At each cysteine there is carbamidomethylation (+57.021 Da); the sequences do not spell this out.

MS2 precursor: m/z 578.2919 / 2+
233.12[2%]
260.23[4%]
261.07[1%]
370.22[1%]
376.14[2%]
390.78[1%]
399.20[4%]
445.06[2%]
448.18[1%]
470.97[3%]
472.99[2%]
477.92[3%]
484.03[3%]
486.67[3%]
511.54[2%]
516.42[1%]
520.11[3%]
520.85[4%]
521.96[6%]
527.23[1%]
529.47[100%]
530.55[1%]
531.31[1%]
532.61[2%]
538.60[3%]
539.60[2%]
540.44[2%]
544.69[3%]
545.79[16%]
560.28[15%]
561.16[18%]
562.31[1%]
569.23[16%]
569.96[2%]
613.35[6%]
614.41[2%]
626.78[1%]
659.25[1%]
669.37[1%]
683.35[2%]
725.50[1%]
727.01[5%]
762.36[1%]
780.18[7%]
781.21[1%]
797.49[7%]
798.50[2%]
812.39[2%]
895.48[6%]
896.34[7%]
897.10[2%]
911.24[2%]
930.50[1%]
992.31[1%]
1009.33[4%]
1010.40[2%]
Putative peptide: LFDS[Phospho]PQKLK - 99%
Chemical formula: C50H83N12O17P
Mass error: -3.8 ppm
Backbone bonds with an ion: 4 of 8
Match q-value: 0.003
Source protein: DENN domain-containing protein 4C (Dennd4c, A6H8H2)
Protein's organism: Mus musculus
Order not fixed by the main ion series: L1-F2, D3-S4, P5-K7
Fragment assignments: parent-H3PO4^2 at 529.47, parent-H2O^2 at 569.23, b7 at 896.34, y7-H3PO4 at 797.49, y7 at 895.48, y5 at 613.35, y2 at 260.23, y7-H3PO4^2 at 399.20, b8 at 1009.33, a2 at 233.12, b4-H3PO4 at 445.06, y5 iso1 at 614.41, b8 iso1 at 1010.40

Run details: Origin (species): Mus musculus. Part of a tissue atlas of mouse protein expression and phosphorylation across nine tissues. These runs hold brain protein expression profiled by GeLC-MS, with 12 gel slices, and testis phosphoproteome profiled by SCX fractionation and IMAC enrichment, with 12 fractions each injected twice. Recorded for this sample: run type: fraction series; material: testis; extract: phosphopeptides, SCX-IMAC enrichment; fraction: 8. Protein digestion was performed with trypsin. Note that the data were acquired on LTQ Orbitrap with CID fragmentation. The fragment scans are low resolution (about ±0.5 m/z).